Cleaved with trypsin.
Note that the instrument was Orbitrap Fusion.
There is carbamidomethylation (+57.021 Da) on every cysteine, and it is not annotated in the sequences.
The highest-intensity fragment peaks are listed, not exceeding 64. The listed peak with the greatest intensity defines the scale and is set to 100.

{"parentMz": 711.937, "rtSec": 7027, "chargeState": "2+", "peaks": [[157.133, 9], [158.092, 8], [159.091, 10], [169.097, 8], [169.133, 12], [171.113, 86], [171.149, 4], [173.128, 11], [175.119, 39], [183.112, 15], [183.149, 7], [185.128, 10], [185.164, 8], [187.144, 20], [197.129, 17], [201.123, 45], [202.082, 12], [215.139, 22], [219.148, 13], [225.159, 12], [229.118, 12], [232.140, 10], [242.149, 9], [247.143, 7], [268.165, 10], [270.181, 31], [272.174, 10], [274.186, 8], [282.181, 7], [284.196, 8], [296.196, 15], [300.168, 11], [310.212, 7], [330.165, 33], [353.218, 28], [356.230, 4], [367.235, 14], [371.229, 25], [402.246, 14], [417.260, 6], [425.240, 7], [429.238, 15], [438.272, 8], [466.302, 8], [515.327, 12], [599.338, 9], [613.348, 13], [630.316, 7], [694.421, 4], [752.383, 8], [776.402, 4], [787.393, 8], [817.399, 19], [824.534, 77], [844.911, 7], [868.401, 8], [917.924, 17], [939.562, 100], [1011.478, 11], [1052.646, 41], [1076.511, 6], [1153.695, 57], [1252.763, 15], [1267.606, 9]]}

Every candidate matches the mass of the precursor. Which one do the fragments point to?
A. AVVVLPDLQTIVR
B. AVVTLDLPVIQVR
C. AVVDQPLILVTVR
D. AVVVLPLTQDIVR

Select B (AVVTLDLPVIQVR). Tally of matched b and y ions: 7 for A, 14 for B, 6 for C and 6 for D.

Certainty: secure
Interpreted peaks:
158.092,y1-NH3
169.133,internal PV-CO
171.113,b2
173.128,internal VT-CO
175.119,y1
183.112,internal VT-H2O
187.144,internal TL-CO
197.129,internal PV
201.123,internal VT
215.139,internal TL
229.118,internal LD
242.149,internal IQ
270.181,b3
274.186,y2
310.212,internal LPV
330.165,internal TLD
353.218,b4-H2O
356.230,y6^2
371.229,b4
402.246,y3
425.240,internal DLPV
438.272,internal PVIQ
466.302,b5-H2O
515.327,y4
599.338,b6
824.534,y7
939.562,y8
1052.646,y9
1153.695,y10
1252.763,y11